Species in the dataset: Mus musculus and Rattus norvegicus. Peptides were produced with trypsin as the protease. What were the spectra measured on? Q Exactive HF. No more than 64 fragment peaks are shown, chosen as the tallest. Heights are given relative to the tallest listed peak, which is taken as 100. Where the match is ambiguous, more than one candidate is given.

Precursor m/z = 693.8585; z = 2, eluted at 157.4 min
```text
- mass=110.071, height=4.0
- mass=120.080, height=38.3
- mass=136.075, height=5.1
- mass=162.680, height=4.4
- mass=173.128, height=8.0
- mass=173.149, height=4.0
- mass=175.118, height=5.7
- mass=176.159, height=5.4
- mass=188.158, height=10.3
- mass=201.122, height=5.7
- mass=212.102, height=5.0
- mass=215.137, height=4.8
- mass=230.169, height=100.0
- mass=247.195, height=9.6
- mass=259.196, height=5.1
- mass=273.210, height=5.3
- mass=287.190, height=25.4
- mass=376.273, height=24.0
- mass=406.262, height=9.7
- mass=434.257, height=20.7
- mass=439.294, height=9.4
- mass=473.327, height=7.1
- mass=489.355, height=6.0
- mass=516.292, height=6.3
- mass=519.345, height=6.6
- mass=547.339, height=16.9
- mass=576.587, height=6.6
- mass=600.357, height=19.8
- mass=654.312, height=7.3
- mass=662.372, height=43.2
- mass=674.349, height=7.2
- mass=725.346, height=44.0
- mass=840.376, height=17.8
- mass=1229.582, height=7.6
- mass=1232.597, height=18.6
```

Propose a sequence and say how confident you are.
[TMT6plex]-GFLDAC[Methylthio]EK[TMT6plex] (prob. 99%)

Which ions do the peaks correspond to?
120.080 immonium F
230.169 cleaved tag
259.196 a1
287.190 b1
376.273 y1
406.262 a2
434.257 b2
519.345 a3
547.339 b3
654.312 y3
662.372 b4
725.346 y4
840.376 y5

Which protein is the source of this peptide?
Elongation factor G, mitochondrial (Gfm1, Q8K0D5, Mus musculus), residues 589 to 596; the same sequence is also encoded elsewhere (other genes: 1).

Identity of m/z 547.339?
Peak at m/z 547.339, assigned b3: the first 3 residues (GFL), charge 1+.